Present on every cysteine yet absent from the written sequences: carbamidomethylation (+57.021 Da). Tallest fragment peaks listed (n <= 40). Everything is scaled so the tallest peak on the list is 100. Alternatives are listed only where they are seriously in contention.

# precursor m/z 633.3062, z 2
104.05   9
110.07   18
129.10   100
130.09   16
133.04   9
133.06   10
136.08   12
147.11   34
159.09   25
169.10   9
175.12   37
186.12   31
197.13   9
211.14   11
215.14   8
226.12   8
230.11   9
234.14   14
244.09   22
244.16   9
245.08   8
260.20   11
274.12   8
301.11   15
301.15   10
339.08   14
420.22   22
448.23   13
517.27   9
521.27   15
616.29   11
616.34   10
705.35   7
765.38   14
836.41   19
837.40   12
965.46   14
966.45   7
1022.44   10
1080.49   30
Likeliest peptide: GKDEASASEMLK (99%)
Formula: C51H88N14O21S; Theoretical neutral mass: 1264.5969 Da; Precursor mass error: +0.7 ppm; Explained intensity: 46%; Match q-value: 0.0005; Neutral mass: 1264.598 Da; Order not fixed by the main ion series: G1-K2, S6-M10
Explained peaks:
y1-H2O: 129.10
y1: 147.11
b2: 186.12
y10: 1080.49
y8: 836.41
y1-NH3: 130.09
y7: 765.38
y9: 965.46
y2: 260.20
b3: 301.15
imm(M): 104.05
ASA internal: 230.11
b2-NH3: 169.10

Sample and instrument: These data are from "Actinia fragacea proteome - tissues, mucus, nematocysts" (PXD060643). The material is from Actinia fragacea. The sample: extract: SDT buffer protein extract, trypsin digest. Protein cleavage by trypsin. Spectrometer: Q Exactive HF.